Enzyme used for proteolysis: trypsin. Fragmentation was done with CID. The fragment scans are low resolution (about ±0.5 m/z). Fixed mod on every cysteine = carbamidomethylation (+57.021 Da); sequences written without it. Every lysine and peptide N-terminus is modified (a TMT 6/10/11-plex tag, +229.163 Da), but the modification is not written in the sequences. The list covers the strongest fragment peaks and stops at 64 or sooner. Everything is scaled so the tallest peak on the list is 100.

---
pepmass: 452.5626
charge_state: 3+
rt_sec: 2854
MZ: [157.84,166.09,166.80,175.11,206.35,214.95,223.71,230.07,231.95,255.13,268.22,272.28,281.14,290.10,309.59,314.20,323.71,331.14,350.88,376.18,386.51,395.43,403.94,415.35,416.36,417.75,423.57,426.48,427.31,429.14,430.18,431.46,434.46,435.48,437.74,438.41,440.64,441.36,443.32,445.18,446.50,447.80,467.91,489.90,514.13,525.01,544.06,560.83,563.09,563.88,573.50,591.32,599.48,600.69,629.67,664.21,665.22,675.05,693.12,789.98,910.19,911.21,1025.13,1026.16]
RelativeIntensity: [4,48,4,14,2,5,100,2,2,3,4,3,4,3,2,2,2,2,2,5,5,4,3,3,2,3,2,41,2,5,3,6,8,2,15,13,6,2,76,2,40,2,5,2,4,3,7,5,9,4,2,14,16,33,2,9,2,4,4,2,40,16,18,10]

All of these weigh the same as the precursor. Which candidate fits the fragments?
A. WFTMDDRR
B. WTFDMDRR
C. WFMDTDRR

Answer: A (WFTMDDRR). Match counts for b and y ions: 13 for A, 10 for B and 10 for C.

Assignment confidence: 99%
Identified fragments: y1 +R = 175.11, y2 +R = 331.14, y2^2+ = 166.09, y3^2+ +D = 223.71, y4^2+ +D = 281.14, b2 +WF = 563.09, b3 +T = 664.21, b5 +MD = 910.19, b6 +D = 1025.13, b7^2+ +R = 591.32, precursor-H2O^3+ = 446.50, b3 M+1 = 665.22, b5 M+1 = 911.21, b6 M+1 = 1026.16